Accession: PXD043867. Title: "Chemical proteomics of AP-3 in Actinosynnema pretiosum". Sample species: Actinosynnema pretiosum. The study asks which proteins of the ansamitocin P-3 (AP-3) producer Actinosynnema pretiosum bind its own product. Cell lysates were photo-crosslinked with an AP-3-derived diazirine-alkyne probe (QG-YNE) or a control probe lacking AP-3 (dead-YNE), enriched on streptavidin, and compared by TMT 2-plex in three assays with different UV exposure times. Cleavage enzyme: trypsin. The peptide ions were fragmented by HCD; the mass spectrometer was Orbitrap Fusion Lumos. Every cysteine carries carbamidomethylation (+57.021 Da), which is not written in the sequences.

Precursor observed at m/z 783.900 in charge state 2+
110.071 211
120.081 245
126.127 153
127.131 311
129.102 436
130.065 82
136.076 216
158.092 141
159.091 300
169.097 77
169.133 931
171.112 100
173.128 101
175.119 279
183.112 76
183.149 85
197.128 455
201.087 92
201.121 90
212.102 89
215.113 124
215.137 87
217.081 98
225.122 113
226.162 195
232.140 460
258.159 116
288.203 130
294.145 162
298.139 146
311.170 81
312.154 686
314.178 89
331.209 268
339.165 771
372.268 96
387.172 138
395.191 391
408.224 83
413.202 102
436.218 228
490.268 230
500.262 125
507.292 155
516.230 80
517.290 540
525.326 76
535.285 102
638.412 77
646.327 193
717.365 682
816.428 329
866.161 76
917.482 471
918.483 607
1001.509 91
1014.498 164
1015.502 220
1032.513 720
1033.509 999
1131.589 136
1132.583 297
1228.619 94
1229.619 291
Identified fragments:
175.119: y1 +R
232.140: y2 +G
331.209: y3 +V
517.290: y4 +W
646.327: y5 +E
717.365: y6 +A
816.428: y7 +V
917.482: y8 +T
1032.513: y9 +D
1131.589: y10 +V
1228.619: y11 +P
225.122: b2 +(-17.03)-QL
339.165: b3 +N
436.218: b4 +P
535.285: b5 +V
158.092: y1-NH3
215.113: y2-NH3
314.178: y3-NH3
500.262: y4-NH3
1014.498: y9-H2O
197.128: a2
311.170: a3
408.224: a4
507.292: a5
171.112: VA internal
173.128: TV-CO internal
183.112: TV-H2O internal
201.087: AE internal
201.121: TV internal
212.102: NP internal
217.081: DT internal
312.154: PVD internal
413.202: PVDT internal
159.091: Imm-W
Peptide call: (-17.03)-QLNPVDTVAEWVGR (0.99)
Formula: C70H107N19O22; Matched intensity: 54%; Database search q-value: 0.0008; Protein match: Tyrosine--tRNA ligase (tyrS, A0AA45L5J5); Residues: 88-101; Taxon: Actinosynnema pretiosum; Neutral mass: 1565.785 Da